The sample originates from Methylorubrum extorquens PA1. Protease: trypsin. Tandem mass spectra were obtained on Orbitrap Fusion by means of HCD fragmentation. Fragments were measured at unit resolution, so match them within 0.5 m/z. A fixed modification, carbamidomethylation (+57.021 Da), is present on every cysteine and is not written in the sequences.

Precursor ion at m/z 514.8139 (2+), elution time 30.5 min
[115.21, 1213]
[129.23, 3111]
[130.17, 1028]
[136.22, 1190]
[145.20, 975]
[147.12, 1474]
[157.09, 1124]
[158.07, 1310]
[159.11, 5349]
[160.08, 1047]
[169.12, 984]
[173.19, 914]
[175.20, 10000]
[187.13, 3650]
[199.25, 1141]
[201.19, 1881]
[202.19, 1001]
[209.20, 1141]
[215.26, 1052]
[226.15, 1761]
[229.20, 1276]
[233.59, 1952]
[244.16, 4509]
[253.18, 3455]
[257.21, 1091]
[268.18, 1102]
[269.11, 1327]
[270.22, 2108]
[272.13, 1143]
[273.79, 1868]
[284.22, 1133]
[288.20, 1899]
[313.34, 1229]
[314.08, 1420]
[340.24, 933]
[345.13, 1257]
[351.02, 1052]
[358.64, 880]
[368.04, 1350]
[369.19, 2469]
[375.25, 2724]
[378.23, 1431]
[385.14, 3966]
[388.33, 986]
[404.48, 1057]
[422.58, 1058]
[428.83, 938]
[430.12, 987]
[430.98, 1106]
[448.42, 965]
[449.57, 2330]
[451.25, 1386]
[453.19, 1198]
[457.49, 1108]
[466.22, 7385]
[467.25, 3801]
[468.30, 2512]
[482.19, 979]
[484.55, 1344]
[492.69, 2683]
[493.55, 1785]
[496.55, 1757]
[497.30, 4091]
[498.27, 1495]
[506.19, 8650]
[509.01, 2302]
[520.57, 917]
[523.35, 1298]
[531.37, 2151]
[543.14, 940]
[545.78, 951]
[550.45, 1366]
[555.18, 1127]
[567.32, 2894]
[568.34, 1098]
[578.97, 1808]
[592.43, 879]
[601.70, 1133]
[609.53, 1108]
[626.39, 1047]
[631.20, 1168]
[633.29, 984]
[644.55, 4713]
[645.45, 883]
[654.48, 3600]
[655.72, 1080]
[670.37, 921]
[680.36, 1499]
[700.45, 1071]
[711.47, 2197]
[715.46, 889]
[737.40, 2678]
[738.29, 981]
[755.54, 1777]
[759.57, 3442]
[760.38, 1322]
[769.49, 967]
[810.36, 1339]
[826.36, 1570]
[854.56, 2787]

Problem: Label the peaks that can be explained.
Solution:
175.20,y1
506.19,precursor-H2O++
644.55,y6
385.14,b3
654.48,b6
253.18,b2-NH3
759.57,y7
854.56,b8
375.25,y3
531.37,y5
270.22,b2
755.54,b7
760.38,y7 iso1
257.21,y2-NH3 or y5-H2O++
645.45,y6 iso1

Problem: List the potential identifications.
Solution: LRDLGVTVR - confident, 99%

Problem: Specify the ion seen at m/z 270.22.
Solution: It is b2 at m/z 270.22: the first 2 residues (LR), charge 1+.

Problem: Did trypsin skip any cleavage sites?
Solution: 1: after R2.